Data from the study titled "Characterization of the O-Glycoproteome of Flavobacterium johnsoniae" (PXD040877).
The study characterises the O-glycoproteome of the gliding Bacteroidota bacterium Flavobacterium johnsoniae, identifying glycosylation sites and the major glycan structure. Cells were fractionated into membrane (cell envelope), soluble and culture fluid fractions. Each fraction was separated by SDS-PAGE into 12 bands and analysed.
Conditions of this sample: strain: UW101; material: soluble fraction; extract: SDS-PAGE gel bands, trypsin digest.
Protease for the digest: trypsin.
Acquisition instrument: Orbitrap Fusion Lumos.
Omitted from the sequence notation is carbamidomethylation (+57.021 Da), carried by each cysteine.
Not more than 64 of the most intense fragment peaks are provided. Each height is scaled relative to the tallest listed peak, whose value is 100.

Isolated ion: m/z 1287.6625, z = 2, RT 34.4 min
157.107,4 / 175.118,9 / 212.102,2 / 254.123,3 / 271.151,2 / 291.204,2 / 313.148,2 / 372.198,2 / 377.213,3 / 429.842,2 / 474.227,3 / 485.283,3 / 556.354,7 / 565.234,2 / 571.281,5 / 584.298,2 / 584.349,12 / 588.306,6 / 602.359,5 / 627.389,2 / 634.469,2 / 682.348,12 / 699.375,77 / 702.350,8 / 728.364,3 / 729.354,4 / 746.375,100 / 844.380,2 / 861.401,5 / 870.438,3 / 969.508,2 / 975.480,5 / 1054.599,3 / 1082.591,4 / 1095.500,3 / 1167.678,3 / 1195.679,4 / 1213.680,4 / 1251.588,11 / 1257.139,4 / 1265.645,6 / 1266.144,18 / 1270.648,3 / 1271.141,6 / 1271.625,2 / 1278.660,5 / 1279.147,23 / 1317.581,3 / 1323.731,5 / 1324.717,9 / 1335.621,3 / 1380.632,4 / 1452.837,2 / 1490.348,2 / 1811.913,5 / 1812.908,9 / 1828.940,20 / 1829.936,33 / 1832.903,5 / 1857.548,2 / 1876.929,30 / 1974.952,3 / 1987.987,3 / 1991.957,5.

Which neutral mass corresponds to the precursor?
From (m/z − 1.00728) × 2 we get 2573.310 Da.

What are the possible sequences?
{"RNTLVNGGGVILEGVYADGTPNTTR": 0.99}

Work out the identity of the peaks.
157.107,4 y1-H2O / 175.118,9 y1 / 212.102,2 PN internal / 254.123,3 b2-NH3 / 271.151,2 b2 / 291.204,2 unknown / 313.148,2 TPN internal / 372.198,2 b3 / 377.213,3 y3 / 429.842,2 unknown / 474.227,3 y4-NH3 / 485.283,3 b4 / 556.354,7 a5 / 565.234,2 unknown / 571.281,5 y5-NH3 / 584.298,2 unknown / 584.349,12 b5 / 588.306,6 y5 / 602.359,5 unknown / 627.389,2 unknown / 634.469,2 unknown / 682.348,12 unknown / 699.375,77 unknown / 702.350,8 unknown / 728.364,3 y7-H2O / 729.354,4 y7-NH3 / 746.375,100 y7 / 844.380,2 y8-NH3 / 861.401,5 y8 / 870.438,3 unknown / 969.508,2 unknown / 975.480,5 unknown / 1054.599,3 unknown / 1082.591,4 unknown / 1095.500,3 y10 / 1167.678,3 unknown / 1195.679,4 unknown / 1213.680,4 unknown / 1251.588,11 y12 / 1257.139,4 unknown / 1265.645,6 unknown / 1266.144,18 unknown / 1270.648,3 unknown / 1271.141,6 unknown / 1271.625,2 unknown / 1278.660,5 prec-H2O²⁺ / 1279.147,23 prec-NH3²⁺ / 1317.581,3 unknown / 1323.731,5 b13 / 1324.717,9 unknown / 1335.621,3 unknown / 1380.632,4 y13 / 1452.837,2 unknown / 1490.348,2 unknown / 1811.913,5 b18-NH3 / 1812.908,9 b18-NH3+i / 1828.940,20 b18 / 1829.936,33 b18+i / 1832.903,5 unknown / 1857.548,2 unknown / 1876.929,30 y19 / 1974.952,3 unknown / 1987.987,3 unknown / 1991.957,5 unknown.

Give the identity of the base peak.
The ion observed at m/z 746.375 is y7. It represents the last 7 residues (GTPNTTR), charge 1+.

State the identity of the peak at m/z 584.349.
Peak m/z 584.349 -> b5: the first 5 residues (RNTLV), charge 1+.